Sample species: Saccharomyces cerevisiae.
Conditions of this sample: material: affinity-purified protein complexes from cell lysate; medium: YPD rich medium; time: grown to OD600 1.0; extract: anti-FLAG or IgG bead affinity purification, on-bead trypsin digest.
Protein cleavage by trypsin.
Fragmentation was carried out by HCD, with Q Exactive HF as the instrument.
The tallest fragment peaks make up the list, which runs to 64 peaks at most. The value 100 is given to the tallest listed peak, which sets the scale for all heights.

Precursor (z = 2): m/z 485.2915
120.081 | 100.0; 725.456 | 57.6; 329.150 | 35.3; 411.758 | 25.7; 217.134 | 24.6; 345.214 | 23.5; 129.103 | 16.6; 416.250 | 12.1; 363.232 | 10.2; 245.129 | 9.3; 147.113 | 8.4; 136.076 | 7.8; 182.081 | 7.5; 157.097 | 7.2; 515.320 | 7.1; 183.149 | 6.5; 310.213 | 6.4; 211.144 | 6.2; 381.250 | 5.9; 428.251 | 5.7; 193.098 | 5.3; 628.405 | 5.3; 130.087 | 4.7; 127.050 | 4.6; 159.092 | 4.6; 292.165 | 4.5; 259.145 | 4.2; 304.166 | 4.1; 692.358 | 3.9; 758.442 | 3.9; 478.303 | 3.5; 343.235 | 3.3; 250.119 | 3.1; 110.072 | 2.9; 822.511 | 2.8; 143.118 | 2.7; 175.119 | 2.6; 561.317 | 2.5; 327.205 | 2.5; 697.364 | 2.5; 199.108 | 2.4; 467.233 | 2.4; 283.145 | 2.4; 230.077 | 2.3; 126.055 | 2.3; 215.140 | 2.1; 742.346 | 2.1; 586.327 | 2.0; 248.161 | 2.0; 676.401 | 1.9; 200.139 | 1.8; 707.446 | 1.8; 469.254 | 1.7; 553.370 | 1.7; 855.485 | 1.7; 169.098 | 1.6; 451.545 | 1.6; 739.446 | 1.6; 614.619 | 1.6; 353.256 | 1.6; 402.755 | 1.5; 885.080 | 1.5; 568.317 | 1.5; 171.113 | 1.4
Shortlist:
- FPPLVAPTK (secure)
Theoretical neutral mass: 968.5695 Da
Explained intensity: 70%
Taxon: Saccharomyces cerevisiae
Measured neutral mass: 968.568 Da
Peptide ends: one end was not made by the enzyme
Residues the ladder does not order: none
Fragment ions:
120.081	F immonium
725.456	y7
411.758	y8++
217.134	a2
345.214	y3
129.103	y1-H2O
416.250	y4
363.232	y7++
245.129	b2
147.113	y1
515.320	y5
183.149	int PL-CO
310.213	int PLV
211.144	int PL
381.250	int PLVA
628.405	y6
130.087	y1-NH3
478.303	int PPLVA
822.511	y8
143.118	int VA-CO
327.205	y3-H2O
199.108	int PT
248.161	y2
707.446	y7-H2O
169.098	int AP
402.755	y8-H2O++
171.113	int VA